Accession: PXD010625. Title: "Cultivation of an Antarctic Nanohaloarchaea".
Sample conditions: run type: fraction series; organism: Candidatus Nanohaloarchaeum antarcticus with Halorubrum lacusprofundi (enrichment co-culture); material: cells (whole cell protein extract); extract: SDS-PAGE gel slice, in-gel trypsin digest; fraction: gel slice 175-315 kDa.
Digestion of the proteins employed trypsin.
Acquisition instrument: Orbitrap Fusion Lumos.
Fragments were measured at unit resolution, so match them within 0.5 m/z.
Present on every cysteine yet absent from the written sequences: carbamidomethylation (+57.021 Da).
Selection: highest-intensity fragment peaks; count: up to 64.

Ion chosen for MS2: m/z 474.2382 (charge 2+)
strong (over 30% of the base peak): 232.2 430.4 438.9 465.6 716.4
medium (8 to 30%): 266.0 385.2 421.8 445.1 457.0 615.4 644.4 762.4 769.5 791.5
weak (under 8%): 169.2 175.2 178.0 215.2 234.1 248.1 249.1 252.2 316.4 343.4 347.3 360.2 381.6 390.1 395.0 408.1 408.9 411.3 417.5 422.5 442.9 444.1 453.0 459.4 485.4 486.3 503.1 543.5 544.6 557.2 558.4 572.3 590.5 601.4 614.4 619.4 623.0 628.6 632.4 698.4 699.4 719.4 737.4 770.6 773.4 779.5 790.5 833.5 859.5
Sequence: APFERDGR
Confidence: almost certain
Also possible: none in contention
Modifications: none
Theoretical neutral mass: 946.4621 Da
Precursor mass error: -0.2 ppm
Backbone bonds with an ion: 7 of 7
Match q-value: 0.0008
Order not shown by the fragments: none
Assigned peaks:
- 175.2: y1 +R
- 232.2: y2 +G
- 347.3: y3 +D
- 632.4: y5 +ER
- 779.5: y6 +F
- 438.9: y7++ +P
- 169.2: b2 +AP
- 445.1: b4 +FE
- 601.4: b5 +R
- 716.4: b6 +D
- 773.4: b7 +G
- 215.2: y2-NH3
- 485.4: y4-H2O
- 486.3: y4-NH3
- 615.4: y5-NH3
- 762.4: y6-NH3
- 859.5: y7-NH3
- 698.4: b6-H2O
- 465.6: parent-H2O++